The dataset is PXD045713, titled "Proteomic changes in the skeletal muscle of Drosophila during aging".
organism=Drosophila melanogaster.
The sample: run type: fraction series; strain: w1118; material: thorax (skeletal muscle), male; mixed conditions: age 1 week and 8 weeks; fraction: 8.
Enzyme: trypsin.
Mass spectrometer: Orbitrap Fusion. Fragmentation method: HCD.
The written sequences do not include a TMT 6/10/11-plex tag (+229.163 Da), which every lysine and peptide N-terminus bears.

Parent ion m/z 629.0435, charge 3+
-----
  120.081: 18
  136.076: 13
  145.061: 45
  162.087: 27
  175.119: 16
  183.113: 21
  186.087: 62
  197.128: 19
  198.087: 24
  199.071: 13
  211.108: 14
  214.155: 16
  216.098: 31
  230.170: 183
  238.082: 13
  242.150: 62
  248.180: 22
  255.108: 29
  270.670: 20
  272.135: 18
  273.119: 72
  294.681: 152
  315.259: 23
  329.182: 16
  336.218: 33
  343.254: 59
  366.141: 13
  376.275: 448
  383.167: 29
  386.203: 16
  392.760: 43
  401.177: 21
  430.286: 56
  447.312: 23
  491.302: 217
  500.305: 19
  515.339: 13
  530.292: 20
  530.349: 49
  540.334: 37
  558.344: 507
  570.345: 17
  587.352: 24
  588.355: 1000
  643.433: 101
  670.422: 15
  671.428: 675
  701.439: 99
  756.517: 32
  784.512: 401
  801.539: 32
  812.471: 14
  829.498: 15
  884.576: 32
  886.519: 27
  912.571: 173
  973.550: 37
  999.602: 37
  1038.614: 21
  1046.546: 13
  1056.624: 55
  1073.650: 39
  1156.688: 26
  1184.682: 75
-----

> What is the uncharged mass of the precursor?
1884.109 Da; that is (m/z − 1.00728) times 3.

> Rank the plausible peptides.
LSQILQSGQLPDK, 0.99

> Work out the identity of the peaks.
588.355 -> y3, 671.428 -> b4, 558.344 -> b3, 376.275 -> y1, 784.512 -> b5, 491.302 -> y2, 230.170 -> whole tag, 912.571 -> b6, 294.681 -> y3^2, 643.433 -> a4, 701.439 -> y4, 1184.682 -> b9, 273.119 -> internal QSG, 242.150 -> internal QI, 186.087 -> internal GQ, 343.254 -> b1, 430.286 -> b2, 1056.624 -> b8, 530.349 -> a3, 145.061 -> internal SG, 999.602 -> b7, 540.334 -> b3-18, 973.550 -> y7, 756.517 -> a5, 884.576 -> a6, 216.098 -> internal SQ, 255.108 -> internal QSG-18, 886.519 -> y6, 1156.688 -> a9, 198.087 -> internal SQ-18, 315.259 -> a1, 401.177 -> internal QSGQ, 1038.614 -> b8-18, 570.345 -> y3-18, 329.182 -> internal SQI, 214.155 -> internal QI-28, 386.203 -> internal LQSG, 829.498 -> y5, 812.471 -> y5-17